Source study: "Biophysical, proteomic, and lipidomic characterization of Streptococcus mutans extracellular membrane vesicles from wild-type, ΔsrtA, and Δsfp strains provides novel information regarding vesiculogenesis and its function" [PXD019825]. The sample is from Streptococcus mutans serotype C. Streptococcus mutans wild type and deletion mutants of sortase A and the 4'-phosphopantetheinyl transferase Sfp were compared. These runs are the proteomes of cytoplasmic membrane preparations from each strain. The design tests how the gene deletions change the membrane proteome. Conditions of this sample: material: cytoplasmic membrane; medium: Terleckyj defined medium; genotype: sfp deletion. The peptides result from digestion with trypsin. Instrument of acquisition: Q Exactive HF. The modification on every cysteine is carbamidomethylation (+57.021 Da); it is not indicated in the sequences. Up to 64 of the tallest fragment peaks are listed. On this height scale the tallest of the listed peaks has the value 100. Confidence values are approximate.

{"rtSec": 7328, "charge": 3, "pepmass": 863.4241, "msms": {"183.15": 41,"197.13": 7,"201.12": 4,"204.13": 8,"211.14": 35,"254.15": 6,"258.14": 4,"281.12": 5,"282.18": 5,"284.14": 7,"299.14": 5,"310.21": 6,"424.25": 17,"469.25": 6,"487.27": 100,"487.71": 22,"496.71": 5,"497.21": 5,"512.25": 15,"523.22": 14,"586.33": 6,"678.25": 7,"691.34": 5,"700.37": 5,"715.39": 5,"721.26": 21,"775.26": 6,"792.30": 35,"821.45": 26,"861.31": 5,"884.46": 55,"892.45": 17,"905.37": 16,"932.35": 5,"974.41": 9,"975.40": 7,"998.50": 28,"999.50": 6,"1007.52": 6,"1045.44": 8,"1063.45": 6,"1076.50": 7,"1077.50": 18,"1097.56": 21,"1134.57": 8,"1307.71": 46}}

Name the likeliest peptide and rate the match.
NPDCYAAISAFAPIVNPSNVPWGK [confident]

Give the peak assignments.
int. PI-CO at 183.15 | int. VP at 197.13 | int. IS at 201.12 | y2 at 204.13 | int. PI at 211.14 | int. API at 282.18 | int. PW at 284.14 | a3 at 299.14 | int. PIV at 310.21 | int. PIVN at 424.25 | y4-H2O at 469.25 | y4 at 487.27 | y5 at 586.33 | int. PDCYAA at 678.25 | y6 at 700.37 | b6 at 721.26 | b7-NH3 at 775.26 | b7 at 792.30 | y8 at 884.46 | b8 at 905.37 | b9-H2O at 974.41 | b9-NH3 at 975.40 | y9 at 998.50 | b10-H2O at 1045.44 | b10 at 1063.45 | y10 at 1097.56 | y12 at 1307.71

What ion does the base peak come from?
m/z 487.27: y4, the last 4 residues (PWGK), charge 1+.

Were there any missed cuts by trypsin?
Missed sites: 0.